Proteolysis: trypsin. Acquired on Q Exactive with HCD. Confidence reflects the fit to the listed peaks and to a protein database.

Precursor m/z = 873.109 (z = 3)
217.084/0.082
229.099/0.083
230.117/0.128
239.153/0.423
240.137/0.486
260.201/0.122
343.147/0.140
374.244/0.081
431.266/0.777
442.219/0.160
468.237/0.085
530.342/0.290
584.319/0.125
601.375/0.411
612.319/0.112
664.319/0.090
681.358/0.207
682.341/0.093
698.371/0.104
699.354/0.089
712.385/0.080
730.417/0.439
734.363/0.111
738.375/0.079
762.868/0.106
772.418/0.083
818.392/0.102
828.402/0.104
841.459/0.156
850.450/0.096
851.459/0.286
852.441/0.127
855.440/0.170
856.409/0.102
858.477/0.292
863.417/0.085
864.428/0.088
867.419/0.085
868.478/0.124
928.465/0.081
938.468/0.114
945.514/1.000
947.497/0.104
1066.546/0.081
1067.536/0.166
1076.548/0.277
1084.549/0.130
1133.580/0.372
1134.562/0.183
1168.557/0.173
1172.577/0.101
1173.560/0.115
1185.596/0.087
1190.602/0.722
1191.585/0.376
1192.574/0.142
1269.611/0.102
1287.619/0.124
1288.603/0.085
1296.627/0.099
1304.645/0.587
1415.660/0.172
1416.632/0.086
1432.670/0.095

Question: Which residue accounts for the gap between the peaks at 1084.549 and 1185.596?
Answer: Peak-to-peak difference 101.047; matches threonine (T), residue mass 101.048.

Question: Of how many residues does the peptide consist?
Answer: Length: 25 residues.

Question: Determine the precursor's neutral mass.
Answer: The calculation (m/z − 1.00728) × 3 returns 2616.305 Da.

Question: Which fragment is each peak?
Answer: 260.201 y(2), 374.244 y(3), 431.266 y(4), 530.342 y(5), 601.375 y(6), 730.417 y(7), 858.477 y(8), 945.514 y(9), 1076.548 y(10), 1133.580 y(11), 1190.602 y(12), 1304.645 y(13), 1432.670 y(14), 698.371 b(6), 868.478 b(8), 1084.549 b(10), 1185.596 b(11), 841.459 y(8)-NH3, 928.465 y(9)-NH3, 1172.577 y(12)-H2O, 1173.560 y(12)-NH3, 1287.619 y(13)-NH3, 1415.660 y(14)-NH3, 239.153 b(2)-H2O, 240.137 b(2)-NH3, 468.237 b(4)-NH3, 681.358 b(6)-NH3, 738.375 b(7)-NH3, 850.450 b(8)-H2O, 851.459 b(8)-NH3, 938.468 b(9)-NH3, 1066.546 b(10)-H2O, 1067.536 b(10)-NH3, 1168.557 b(11)-NH3, 1296.627 b(12)-NH3, 734.363 b(14)-NH3^2+, 762.868 b(15)-NH3^2+, 828.402 b(16)-NH3^2+, 867.419 precursor-NH3^3+, 217.084 int SE, 230.117 int TQ, 343.147 int PMN, 442.219 int PMNV

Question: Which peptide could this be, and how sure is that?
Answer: QKPMNVGLSETQNGGMSQEAVGNIK
Match confidence: high
Next best: none found

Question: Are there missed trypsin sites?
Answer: Missed sites: 0.

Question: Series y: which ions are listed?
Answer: y2, y3, y4, y5, y6, y7, y8, y9, y10, y11, y12, y13 and y14.